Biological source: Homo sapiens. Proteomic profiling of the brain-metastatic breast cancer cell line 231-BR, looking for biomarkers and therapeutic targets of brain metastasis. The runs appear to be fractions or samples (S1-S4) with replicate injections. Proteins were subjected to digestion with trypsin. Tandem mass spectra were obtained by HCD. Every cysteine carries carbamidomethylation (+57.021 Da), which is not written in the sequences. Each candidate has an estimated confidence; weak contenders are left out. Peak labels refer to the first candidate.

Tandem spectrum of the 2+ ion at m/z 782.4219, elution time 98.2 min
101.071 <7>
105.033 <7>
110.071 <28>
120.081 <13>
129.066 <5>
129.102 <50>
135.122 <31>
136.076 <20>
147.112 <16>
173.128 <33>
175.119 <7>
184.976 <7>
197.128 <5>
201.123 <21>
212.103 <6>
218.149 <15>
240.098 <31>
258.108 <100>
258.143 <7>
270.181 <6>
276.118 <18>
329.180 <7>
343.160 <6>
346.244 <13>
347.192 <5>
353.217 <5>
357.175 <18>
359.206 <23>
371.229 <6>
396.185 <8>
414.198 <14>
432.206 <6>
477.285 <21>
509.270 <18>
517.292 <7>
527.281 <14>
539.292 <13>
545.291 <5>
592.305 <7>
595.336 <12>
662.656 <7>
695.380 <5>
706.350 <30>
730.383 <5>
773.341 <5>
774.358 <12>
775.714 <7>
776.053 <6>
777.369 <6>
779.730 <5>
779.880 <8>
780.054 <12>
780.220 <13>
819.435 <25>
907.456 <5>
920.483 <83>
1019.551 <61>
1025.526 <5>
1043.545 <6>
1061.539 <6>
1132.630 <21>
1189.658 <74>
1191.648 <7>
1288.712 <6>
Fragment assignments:
147.112: y1 +K
218.149: y2 +A
346.244: y3 +K
477.285: y4 +M
592.305: y5 +D
706.350: y6 +N
819.435: y7 +L
920.483: y8 +T
1019.551: y9 +V
1132.630: y10 +L
1189.658: y11 +G
595.336: y11++
1288.712: y12 +V
695.380: y13++ +T
276.118: b3 +SST
432.206: b5 +VG
545.291: b6 +L
129.102: y1-H2O
201.123: y2-NH3
730.383: y14-NH3++
258.108: b3-H2O
357.175: b4-H2O
414.198: b5-H2O
527.281: b6-H2O
517.292: a6
258.143: internal TVG
270.181: internal VGL
329.180: internal TLN
343.160: internal LND
371.229: internal TVGL
Match: SSTVGLVTLNDMKAK
Estimated probability: 99%
Modified residues: none
Monoisotopic mass: 1562.8338 Da
Precursor error: -2.9 ppm
Bond coverage: 13 of 14
Source protein: Protein FAM50A (FAM50A, Q14320)
Observed mass: 1562.829 Da